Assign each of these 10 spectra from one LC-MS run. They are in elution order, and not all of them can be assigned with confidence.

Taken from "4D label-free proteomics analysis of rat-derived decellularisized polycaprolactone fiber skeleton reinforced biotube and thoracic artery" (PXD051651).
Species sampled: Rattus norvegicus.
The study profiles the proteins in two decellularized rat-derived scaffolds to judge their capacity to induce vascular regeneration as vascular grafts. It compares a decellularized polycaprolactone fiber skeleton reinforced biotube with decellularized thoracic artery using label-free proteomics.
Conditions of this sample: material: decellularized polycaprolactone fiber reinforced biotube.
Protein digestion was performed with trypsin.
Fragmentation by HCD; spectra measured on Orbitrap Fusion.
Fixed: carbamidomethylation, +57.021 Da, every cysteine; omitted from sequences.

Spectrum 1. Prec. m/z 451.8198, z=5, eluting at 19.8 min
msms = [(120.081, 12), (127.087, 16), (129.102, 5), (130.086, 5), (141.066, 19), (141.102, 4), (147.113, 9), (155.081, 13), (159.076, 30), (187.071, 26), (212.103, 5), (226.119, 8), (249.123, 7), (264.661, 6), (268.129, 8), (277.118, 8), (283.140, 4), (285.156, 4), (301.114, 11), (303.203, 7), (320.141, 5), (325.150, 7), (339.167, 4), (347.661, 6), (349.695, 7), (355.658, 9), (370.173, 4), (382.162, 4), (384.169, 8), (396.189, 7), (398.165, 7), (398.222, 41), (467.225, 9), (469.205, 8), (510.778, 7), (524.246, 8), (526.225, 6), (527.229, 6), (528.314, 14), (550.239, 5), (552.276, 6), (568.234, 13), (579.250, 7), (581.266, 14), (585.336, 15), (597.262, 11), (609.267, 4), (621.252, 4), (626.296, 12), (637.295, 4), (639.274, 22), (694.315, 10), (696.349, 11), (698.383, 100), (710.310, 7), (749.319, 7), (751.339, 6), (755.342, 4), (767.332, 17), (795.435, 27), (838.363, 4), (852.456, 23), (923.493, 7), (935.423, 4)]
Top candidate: GEGGPP[+15.9949]GAAGPP[+15.9949]GGSGPAGPP[+15.9949]GPQGVK - moderate, 70%
Labelled peaks:
127.087 → int(GP-28)
129.102 → y1-18
130.086 → y1-17
147.113 → y1
155.081 → int(GP)
159.076 → a2
187.071 → b2
212.103 → int(GGP)
226.119 → int(PQ)
264.661 → y5(2+)
268.129 → int(GPP[+15.9949])
283.140 → int(GPQ)
285.156 → int(QGV)
301.114 → b4
303.203 → y3
325.150 → int(GGPP[+15.9949])
339.167 → int(PP[+15.9949]GA)
349.695 → y7(2+)
370.173 → a5
396.189 → int(P[+15.9949]GPQ)
398.165 → b5
398.222 → y8(2+)
467.225 → int(PP[+15.9949]GAAG)
469.205 → int(PP[+15.9949]GGSG)
510.778 → y11(2+)
528.314 → y5
552.276 → int(P[+15.9949]GPQGV)
568.234 → b7
585.336 → y6
639.274 → b8
696.349 → y16(2+)
698.383 → y7
710.310 → b9
749.319 → b10-18
767.332 → b10
795.435 → y8
852.456 → y9
923.493 → y10

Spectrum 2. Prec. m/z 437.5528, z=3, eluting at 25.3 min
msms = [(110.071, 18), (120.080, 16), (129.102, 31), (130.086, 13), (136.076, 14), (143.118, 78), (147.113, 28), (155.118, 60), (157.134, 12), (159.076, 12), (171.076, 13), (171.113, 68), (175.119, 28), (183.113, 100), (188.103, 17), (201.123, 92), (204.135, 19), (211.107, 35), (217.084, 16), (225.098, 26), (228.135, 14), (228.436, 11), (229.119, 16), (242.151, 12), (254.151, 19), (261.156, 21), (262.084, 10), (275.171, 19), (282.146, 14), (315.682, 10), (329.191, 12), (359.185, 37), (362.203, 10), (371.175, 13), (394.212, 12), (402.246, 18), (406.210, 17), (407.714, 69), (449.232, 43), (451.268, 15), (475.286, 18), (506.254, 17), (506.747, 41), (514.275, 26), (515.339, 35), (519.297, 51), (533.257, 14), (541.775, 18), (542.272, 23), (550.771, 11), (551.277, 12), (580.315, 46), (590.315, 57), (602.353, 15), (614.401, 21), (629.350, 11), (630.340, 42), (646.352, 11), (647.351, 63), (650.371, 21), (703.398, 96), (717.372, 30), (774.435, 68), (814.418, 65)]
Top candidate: DIANT[-18.0106]PHELYR - high, 90%
Modifications: dehydration on T5 | Protein's organism: Rattus norvegicus
Labelled peaks:
110.071 → Imm-H
136.076 → Imm-Y
175.119 → y1
201.123 → a2
211.107 → b2-18
229.119 → b2
282.146 → b3-18
359.185 → y5(2+)
407.714 → y6(2+)
449.232 → y7(2+)
451.268 → y3
506.254 → y8(2+)
533.257 → y9-17(2+)
541.775 → y9(2+)
542.272 → y9(2+) M+1
580.315 → y4
717.372 → y5
814.418 → y6

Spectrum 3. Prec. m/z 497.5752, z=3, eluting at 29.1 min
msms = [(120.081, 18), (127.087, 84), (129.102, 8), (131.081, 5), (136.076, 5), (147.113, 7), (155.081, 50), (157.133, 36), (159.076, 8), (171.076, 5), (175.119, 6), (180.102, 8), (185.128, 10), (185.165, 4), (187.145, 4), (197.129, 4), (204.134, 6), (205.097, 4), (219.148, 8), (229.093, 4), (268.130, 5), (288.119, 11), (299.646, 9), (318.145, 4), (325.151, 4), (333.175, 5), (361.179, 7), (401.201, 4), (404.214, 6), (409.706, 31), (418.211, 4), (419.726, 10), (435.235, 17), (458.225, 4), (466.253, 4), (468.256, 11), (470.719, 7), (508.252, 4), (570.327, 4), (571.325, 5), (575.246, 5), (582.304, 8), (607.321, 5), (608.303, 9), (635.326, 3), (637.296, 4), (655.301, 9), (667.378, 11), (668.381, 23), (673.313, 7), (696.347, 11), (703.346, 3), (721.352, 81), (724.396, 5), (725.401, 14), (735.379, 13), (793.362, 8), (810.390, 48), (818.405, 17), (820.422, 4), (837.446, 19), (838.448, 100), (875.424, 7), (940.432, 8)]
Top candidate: TGEIGASGPP[+15.9949]GFAGEK - high, 90%
Modifications: oxidation on P10 | Protein's organism: Rattus norvegicus
Labelled peaks:
120.081 → Imm-F
129.102 → y1-18
131.081 → a2
147.113 → y1
159.076 → b2
268.130 → int(GPP[+15.9949])
288.119 → b3
318.145 → int(P[+15.9949]GF)
325.151 → int(GPP[+15.9949]G)
333.175 → y3
361.179 → y7(2+)
401.201 → b4
404.214 → y4
409.706 → y8(2+)
458.225 → b5
508.252 → y11-18(2+)
575.246 → int(P[+15.9949]GFAGE)
608.303 → y6
655.301 → b8-18
673.313 → b8
703.346 → y7-18
721.352 → y7
818.405 → y8
875.424 → y9
940.432 → b11

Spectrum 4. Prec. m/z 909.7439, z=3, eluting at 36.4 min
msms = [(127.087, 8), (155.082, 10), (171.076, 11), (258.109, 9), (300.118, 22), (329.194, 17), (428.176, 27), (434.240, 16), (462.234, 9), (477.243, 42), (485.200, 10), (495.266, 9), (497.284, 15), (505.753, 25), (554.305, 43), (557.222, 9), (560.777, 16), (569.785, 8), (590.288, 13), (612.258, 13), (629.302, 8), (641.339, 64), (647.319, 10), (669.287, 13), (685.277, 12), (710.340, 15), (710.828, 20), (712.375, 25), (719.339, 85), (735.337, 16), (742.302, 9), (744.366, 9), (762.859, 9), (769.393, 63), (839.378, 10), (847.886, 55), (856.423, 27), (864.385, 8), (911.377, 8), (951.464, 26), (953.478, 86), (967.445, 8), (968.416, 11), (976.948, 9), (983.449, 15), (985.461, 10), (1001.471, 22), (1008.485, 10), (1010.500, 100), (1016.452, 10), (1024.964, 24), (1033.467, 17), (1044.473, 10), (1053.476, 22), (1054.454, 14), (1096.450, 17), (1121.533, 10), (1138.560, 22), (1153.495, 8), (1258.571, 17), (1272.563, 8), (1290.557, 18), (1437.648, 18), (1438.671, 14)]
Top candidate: GFSGLQGP[+15.9949]P[+15.9949]GSP[+15.9949]GSP[+15.9949]GEQGP[+15.9949]SGASGPAGPR - low, 40%
Labelled peaks:
258.109 → int(P[+15.9949]GS)
300.118 → int(P[+15.9949]GE)
329.194 → y3
428.176 → int(P[+15.9949]GEQ)
434.240 → a5
462.234 → b5
485.200 → int(P[+15.9949]GEQG)
497.284 → y5
554.305 → y6
557.222 → int(P[+15.9949]GSP[+15.9949]GE)
590.288 → b6
629.302 → b7-18
641.339 → y7
647.319 → b7
712.375 → y8
769.393 → y9
856.423 → y10
951.464 → y11-18
1008.485 → y12-18

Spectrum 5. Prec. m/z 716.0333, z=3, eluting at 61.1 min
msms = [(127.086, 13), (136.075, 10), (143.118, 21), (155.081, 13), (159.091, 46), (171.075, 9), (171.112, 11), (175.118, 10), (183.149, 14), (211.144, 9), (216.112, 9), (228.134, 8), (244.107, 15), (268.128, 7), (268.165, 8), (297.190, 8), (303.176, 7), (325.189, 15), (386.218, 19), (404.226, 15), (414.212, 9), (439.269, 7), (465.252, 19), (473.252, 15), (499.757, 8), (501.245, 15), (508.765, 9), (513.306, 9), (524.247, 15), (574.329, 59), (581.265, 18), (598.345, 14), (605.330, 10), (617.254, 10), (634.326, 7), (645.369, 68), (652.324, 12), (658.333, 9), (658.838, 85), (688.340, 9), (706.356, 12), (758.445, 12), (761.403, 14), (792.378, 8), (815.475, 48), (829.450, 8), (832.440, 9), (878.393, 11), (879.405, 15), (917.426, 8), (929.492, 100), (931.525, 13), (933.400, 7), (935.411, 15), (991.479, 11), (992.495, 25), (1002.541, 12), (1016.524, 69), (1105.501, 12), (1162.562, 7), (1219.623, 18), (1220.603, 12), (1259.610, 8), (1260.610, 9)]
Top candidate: GPP[+15.9949]GAQGP[+15.9949]P[+15.9949]GSP[+15.9949]GPLGIAGLTGAR - moderate, 70%
Labelled peaks:
127.086 → a2
155.081 → b2
175.118 → y1
268.128 → b3
268.165 → int(GPL)
303.176 → y3
325.189 → int(GPLG)
386.218 → y4-18
404.226 → y4
513.306 → y11(2+)
524.247 → b6
574.329 → y6
581.265 → b7
598.345 → y13(2+)
645.369 → y7
758.445 → y8
815.475 → y9
933.400 → b11-18

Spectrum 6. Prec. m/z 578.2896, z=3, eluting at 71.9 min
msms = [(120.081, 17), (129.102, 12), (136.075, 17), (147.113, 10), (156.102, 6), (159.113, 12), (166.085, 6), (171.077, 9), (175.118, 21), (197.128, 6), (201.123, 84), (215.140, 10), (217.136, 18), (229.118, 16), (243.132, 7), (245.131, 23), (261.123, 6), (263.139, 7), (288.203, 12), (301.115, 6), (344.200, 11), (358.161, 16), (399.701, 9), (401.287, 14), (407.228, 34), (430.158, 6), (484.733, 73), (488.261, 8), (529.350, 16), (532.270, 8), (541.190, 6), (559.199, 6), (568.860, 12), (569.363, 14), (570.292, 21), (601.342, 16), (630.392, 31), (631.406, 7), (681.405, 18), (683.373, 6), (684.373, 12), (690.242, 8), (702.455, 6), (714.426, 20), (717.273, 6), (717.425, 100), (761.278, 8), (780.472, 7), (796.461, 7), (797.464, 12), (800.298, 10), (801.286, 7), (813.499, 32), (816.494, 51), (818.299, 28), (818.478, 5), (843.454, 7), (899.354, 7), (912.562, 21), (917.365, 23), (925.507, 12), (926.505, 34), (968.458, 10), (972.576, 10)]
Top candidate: N[+0.9840]GQEEMAGVVSTQLIR - very high, 98%
Modifications: deamidation on N1
Labelled peaks:
175.118 → y1
288.203 → y2
301.115 → b3
401.287 → y3
430.158 → b4
529.350 → y4
541.190 → b5-18
559.199 → b5
630.392 → y5
690.242 → b6
717.425 → y6
761.278 → b7
816.494 → y7
818.299 → b8
899.354 → b9-18
917.365 → b9
972.576 → y9

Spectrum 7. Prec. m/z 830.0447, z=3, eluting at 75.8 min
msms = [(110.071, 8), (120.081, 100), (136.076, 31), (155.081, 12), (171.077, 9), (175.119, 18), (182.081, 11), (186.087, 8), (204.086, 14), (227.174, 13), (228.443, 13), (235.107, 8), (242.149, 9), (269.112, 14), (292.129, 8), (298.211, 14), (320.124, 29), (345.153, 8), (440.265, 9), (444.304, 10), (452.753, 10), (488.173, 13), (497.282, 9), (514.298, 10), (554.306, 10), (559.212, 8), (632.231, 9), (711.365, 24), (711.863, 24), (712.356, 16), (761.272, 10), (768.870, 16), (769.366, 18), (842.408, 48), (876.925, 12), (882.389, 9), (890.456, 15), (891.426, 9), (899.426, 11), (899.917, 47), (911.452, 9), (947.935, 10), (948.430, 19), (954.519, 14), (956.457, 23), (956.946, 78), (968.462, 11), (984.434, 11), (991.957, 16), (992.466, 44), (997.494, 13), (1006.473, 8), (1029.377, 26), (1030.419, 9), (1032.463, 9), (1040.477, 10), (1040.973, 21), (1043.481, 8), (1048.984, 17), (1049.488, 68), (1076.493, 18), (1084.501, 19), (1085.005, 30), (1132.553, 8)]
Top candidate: GDFANANN[+0.9840]FDNTFGQVSEDLRR - moderate, 70%; GDFANAN[+0.9840]NFDNTFGQVSEDLRR - very low, 20%
The site of the modification is ambiguous.
Protein's organism: Rattus norvegicus
Labelled peaks, taking the likeliest candidate:
120.081 → Imm-F
175.119 → y1
186.087 → int(AN)
292.129 → a3
320.124 → b3
444.304 → y3
488.173 → b5-17
559.212 → b6-17
711.365 → y12(2+)
711.863 → y12(2+) M+1
768.870 → y13(2+)
769.366 → y13(2+) M+1
842.408 → y14(2+)
899.917 → y15(2+)
947.935 → y16-18(2+)
948.430 → y16-17(2+)
956.946 → y16(2+)
992.466 → y17(2+)
1040.477 → y18-18(2+)
1040.973 → y18-17(2+)
1049.488 → y18(2+)
1076.493 → y19-17(2+)
1085.005 → y19(2+)

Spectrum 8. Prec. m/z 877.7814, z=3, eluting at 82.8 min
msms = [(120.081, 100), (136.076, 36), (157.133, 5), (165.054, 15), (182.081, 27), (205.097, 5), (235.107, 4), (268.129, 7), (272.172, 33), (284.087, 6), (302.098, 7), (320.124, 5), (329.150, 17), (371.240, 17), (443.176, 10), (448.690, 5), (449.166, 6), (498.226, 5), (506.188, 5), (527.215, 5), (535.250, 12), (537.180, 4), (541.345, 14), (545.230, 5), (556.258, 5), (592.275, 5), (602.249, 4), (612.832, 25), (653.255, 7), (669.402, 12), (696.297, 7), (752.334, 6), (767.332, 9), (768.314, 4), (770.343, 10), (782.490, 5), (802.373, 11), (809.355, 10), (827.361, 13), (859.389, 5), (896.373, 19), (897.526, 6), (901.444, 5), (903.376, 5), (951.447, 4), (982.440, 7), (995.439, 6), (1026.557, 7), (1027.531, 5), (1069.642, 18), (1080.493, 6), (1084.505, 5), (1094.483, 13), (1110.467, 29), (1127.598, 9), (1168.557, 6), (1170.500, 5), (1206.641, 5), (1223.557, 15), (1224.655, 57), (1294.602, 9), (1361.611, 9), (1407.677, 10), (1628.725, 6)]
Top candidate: AIPPNNSN[+0.9840]AAEVDLPTEDLQGLVPR - very low, 35%; AIPPNN[+0.9840]SNAAEVDLPTEDLQGLVPR - very low, 30%; AIPPN[+0.9840]NSNAAEVDLPTEDLQGLVPR - very low, 30%
The site of the modification is ambiguous.
Protein's organism: Rattus norvegicus
Labelled peaks, taking the likeliest candidate:
157.133 → a2
272.172 → y2
371.240 → y3
443.176 → int(PTED)
541.345 → y5
556.258 → int(PTEDL)
612.832 → y11(2+)
669.402 → y6
782.490 → y7
897.526 → y8
951.447 → b10
1026.557 → y9
1080.493 → b11
1127.598 → y10
1206.641 → y11-18
1224.655 → y11
1294.602 → b13
1407.677 → b14

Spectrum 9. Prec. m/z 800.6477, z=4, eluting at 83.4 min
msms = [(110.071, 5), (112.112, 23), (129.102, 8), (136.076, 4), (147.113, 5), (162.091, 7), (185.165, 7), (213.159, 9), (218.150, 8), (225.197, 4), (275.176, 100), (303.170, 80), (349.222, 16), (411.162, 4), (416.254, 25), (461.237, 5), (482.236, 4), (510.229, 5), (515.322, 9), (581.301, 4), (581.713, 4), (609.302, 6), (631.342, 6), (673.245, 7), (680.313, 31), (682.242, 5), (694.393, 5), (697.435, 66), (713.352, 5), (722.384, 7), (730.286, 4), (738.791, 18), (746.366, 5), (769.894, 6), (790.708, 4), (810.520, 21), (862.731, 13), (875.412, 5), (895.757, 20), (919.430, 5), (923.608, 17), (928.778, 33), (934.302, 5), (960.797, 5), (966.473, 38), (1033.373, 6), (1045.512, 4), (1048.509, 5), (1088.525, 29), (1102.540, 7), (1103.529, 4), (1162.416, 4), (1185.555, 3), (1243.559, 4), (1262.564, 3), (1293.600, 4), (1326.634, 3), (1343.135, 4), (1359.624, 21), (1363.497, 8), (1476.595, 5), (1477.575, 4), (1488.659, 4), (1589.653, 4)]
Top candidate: [+26.0157]-YLIVVTDGHPLEGYKEPCGGLEDAVNEAK - moderate, 80%
Labelled peaks:
110.071 → Imm-H
129.102 → y1-18
136.076 → Imm-Y
147.113 → y1
162.091 → a1
185.165 → int(IV-28)
213.159 → int(IV)
218.150 → y2
275.176 → a2
303.170 → b2
411.162 → int(TDGH)
416.254 → b3
461.237 → y4
515.322 → b4
631.342 → y6
680.313 → y13(2+)
697.435 → b6-18
746.366 → y7
790.708 → y22(3+)
862.731 → y24(3+)
875.412 → y8
895.757 → y25(3+)
928.778 → y26(3+)
966.473 → y27(3+)
1045.512 → y10
1088.525 → y20(2+)
1102.540 → y11
1185.555 → y22(2+)
1262.564 → y12
1293.600 → y24(2+)
1343.135 → y25(2+)
1359.624 → y13
1488.659 → y14

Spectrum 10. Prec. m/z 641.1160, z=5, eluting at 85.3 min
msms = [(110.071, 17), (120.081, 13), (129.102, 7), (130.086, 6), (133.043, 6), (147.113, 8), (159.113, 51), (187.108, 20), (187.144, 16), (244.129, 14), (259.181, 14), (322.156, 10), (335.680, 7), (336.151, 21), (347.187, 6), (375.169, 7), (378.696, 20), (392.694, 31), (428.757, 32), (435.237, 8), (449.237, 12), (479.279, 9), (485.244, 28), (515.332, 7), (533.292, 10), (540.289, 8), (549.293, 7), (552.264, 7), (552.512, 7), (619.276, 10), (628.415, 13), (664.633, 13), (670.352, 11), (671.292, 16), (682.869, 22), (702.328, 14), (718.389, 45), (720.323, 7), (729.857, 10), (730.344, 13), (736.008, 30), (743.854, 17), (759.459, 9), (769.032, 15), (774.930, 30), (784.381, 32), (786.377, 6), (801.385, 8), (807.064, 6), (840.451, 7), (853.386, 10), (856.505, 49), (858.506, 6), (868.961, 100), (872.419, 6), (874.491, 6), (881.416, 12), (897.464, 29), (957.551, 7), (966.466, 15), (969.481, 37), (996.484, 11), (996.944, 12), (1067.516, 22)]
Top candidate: [+26.0157]-FLSHCLLVTLACHHPGDFTPAMHASLDK - very low, 35%
Labelled peaks:
110.071 → Imm-H
120.081 → Imm-F
129.102 → y1-18
130.086 → y1-17
133.043 → Imm-C(cam)
147.113 → y1
244.129 → y2-18
259.181 → a2
335.680 → y6(2+)
336.151 → b5(2+)
392.694 → b6(2+)
449.237 → b7(2+)
485.244 → y9(2+)
533.292 → y5
540.289 → b9-18(2+)
549.293 → b9(2+)
664.633 → y18(3+)
670.352 → y6
671.292 → b5
702.328 → y19(3+)
736.008 → y20(3+)
743.854 → y14(2+)
769.032 → y21(3+)
784.381 → b6
801.385 → y7
897.464 → b7
969.481 → y9